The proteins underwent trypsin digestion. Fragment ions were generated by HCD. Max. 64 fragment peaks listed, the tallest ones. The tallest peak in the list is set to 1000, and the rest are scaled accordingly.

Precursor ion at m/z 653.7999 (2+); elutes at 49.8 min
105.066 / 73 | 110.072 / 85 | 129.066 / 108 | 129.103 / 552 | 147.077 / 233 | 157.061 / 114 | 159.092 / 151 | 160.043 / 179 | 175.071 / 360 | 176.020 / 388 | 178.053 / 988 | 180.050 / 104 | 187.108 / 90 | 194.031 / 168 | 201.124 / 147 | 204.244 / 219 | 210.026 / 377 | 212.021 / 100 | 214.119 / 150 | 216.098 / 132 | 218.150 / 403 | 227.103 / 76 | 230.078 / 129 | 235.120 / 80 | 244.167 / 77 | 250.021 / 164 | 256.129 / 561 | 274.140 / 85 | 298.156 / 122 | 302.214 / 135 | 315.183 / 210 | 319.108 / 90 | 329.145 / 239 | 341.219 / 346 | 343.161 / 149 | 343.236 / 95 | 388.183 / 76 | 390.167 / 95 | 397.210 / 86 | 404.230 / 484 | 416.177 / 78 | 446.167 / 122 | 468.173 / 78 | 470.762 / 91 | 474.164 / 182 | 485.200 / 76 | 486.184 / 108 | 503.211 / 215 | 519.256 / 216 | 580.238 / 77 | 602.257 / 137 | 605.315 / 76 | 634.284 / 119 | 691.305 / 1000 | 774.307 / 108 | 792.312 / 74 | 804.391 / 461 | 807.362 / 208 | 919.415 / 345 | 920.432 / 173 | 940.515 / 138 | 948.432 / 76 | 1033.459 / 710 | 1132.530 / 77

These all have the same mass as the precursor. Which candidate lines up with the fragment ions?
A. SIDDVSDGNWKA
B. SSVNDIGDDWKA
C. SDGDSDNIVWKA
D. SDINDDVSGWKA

B; SSVNDIGDDWKA. How many b and y ions match? 3 for A, 13 for B, 2 for C and 2 for D.

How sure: confident, 99%
Fragment ions: 218.150 [y2], 404.230 [y3], 519.256 [y4], 634.284 [y5], 691.305 [y6], 804.391 [y7], 919.415 [y8], 1033.459 [y9], 1132.530 [y10], 175.071 [b2], 274.140 [b3], 388.183 [b4], 503.211 [b5], 201.124 [y2-NH3], 157.061 [b2-H2O], 256.129 [b3-H2O], 485.200 [b5-H2O], 486.184 [b5-NH3], 147.077 [a2], 187.108 [int. SV], 214.119 [int. VN], 230.078 [int. ND], 315.183 [int. WK], 329.145 [int. VND], 343.161 [int. NDI], 416.177 [int. SVND], 474.164 [int. GDDW], 159.092 [imm(W)]